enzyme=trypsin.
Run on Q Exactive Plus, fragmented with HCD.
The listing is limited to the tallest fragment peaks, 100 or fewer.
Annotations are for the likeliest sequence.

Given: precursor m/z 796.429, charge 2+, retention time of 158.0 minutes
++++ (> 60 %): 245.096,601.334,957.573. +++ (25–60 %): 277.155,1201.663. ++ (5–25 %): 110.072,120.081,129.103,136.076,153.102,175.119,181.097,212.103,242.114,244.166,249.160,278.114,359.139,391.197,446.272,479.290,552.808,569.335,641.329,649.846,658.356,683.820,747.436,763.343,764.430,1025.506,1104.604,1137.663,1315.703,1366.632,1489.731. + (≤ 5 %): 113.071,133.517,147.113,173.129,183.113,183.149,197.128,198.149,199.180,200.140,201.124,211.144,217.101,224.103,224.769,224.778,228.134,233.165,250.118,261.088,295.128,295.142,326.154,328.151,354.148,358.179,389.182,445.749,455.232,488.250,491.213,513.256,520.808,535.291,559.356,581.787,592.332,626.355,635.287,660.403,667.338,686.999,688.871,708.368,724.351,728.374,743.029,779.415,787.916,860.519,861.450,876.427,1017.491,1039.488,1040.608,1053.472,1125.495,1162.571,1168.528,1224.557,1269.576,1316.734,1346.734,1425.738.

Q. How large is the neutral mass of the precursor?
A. Neutral mass: 1590.843 Da; formula: (m/z − 1.00728) × 2.

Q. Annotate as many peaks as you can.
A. 175.119 is y1+ +R, 446.272 is y4+ +GTL, 559.356 is y5+ +L, 660.403 is y6+ +T, 747.436 is y7+ +S, 860.519 is y8+ +L, 957.573 is y9+ +P, 479.290 is y9++, 1104.604 is y10+ +M[+15.9949], 552.808 is y10++, 1201.663 is y11+ +P, 601.334 is y11++, 1315.703 is y12+ +N, 658.356 is y12++, 277.155 is b2+ +IY, 391.197 is b3+ +N, 488.250 is b4+ +P, 635.287 is b5+ +M[+15.9949], 1040.608 is y10-CH4SO+, 520.808 is y10-CH4SO++, 1137.663 is y11-CH4SO+, 569.335 is y11-CH4SO++, 592.332 is y11-H2O++, 626.355 is y12-CH4SO++, 649.846 is y12-NH3++, 249.160 is a2+, 764.430 is prec-CH4SO++, 787.916 is prec-NH3++, 173.129 is internal-LS-CO, 183.113 is internal-LS-H2O, 183.149 is internal-PL-CO, 201.124 is internal-LS, 211.144 is internal-PL, 212.103 is internal-NP, 217.101 is internal-PM[+15.9949]-CO, 245.096 is internal-PM[+15.9949], 250.118 is internal-YN-CO, 278.114 is internal-YN, 358.179 is internal-M[+15.9949]PL, 359.139 is internal-NPM[+15.9949], 455.232 is internal-PM[+15.9949]PL, 136.076 is imm. Y

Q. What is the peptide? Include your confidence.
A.
1. IYNPM[+15.9949]PLSTLGTLR (confidence 99%)
Probable co-eluting peptide: LNPTEYLTSTAC[+125.0477]R (2+, m/z 797.38): 228.134 is b2+, 763.343 is y6+, 876.427 is y7+, 1039.488 is y8+, 1168.528 is y9+, 1269.576 is y10+, 1366.632 is y11+